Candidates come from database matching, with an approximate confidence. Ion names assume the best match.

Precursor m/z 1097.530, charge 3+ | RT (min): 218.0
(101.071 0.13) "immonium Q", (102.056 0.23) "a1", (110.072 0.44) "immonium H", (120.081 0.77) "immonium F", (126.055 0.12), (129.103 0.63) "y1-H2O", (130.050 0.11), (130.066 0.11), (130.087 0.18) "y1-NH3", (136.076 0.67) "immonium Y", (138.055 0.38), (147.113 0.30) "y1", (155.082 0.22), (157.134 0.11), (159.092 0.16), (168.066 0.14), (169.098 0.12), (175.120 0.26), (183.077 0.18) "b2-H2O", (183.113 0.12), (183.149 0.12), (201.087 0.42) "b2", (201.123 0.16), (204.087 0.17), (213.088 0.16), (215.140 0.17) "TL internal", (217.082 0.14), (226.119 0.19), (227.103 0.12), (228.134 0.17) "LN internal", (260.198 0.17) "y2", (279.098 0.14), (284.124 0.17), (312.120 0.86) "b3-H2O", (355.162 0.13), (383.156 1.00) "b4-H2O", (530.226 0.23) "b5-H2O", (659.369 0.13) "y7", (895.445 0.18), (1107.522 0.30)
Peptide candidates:
* Q(deam)AEAFLNNQEYVLAHTEMPTTLEGAEAAIK (confidence 0.55)

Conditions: The specimen is from Homo sapiens. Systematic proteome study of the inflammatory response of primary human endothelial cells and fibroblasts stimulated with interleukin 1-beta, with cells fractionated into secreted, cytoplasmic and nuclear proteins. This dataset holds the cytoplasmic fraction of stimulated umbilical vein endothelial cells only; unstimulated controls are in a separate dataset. Recorded for this sample: strain: HUVEC (primary human umbilical vein endothelial cells); material: endothelial cells; treatment: interleukin 1-beta; extract: cytoplasmic fraction; method: Q Exactive, data-dependent acquisition, label-free. Enzyme used for proteolysis: trypsin. The data were collected using HCD fragmentation.